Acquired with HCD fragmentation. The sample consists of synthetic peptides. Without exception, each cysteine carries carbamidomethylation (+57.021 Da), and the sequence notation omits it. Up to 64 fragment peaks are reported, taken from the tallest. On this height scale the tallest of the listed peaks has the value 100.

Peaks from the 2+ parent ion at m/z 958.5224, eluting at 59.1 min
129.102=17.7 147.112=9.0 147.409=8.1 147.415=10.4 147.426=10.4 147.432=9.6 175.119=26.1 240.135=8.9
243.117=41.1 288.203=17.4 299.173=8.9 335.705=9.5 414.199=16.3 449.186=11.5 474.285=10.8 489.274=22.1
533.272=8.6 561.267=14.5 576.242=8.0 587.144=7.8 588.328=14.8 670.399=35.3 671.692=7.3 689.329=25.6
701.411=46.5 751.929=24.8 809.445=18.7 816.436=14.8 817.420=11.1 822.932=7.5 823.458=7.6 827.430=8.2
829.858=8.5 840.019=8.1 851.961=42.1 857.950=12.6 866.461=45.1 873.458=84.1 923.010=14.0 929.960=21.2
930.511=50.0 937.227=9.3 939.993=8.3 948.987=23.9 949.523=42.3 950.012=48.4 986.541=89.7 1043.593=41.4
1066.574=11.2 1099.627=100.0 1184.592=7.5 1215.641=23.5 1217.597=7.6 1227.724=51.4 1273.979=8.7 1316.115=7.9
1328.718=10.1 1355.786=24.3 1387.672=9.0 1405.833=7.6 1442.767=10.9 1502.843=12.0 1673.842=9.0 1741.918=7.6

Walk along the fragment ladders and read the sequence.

A neutral mass of 1915.030 Da follows from the precursor at m/z 958.5224 with charge 2+.

With water plus a proton (19.018) as the starting point, the y ladder from the C-terminus reads:
y1 175.119: +156.101 = R
y2 288.203: +113.084 = L/I
y3 474.285: +186.082 = W
y4 588.328: +114.043 = N
y5 701.411: +113.083 = L/I
y6 816.436: +115.025 = D
y7 873.458: +57.022 = G
y8 986.541: +113.083 = L/I
y9 1099.627: +113.086 = L/I
y10 1227.724: +128.097 = K
y11 1355.786: +128.062 = Q
y12 1502.843: +147.057 = F
Taking the last y ion from MH+ leaves 413.19 = unidentified residues

b-ion series, N-terminus onward, starting at 1.007 (a proton):
b(n) 299.173: +298.166 = unidentified residues
b(n) 414.199: +115.026 = D
b(n) 561.267: +147.068 = F
b(n) 689.329: +128.062 = Q
b(n) 817.420: +128.091 = K
b(n) 930.511: +113.091 = L/I
b(n) 1043.593: +113.082 = L/I
b(n) 1215.641: +172.048 = a gap that could be D + G
b(n) 1328.718: +113.077 = L/I
b(n) 1442.767: +114.049 = N
b(n) 1741.918: +299.151 = a gap that could be L/I + W
MH+ minus water minus the last b ion: 156.11 = R

Putting the steps together: <298.166>DFQKLLGDLNWLR. This is not a full sequence. L stands for leucine or isoleucine, which have the same mass.

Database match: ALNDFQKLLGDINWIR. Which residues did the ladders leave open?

298.166 = ALN (calculated 298.164)
The peptide's calculated mass is 1915.032 Da.

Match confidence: 99%
Peak identities: 175.119 y(1); 288.203 y(2); 474.285 y(3); 588.328 y(4); 701.411 y(5); 816.436 y(6); 873.458 y(7); 986.541 y(8); 1099.627 y(9); 1227.724 y(10); 1355.786 y(11); 1502.843 y(12); 751.929 y(12)²⁺; 809.445 y(13)²⁺; 866.461 y(14)²⁺; 923.010 y(15)²⁺; 299.173 b(3); 414.199 b(4); 561.267 b(5); 689.329 b(6); 817.420 b(7); 930.511 b(8); 1043.593 b(9); 1215.641 b(11); 1328.718 b(12); 1442.767 b(13); 1741.918 b(15); 857.950 y(14)-NH3²⁺; 533.272 a(5); 949.523 precursor-H2O²⁺; 950.012 precursor-NH3²⁺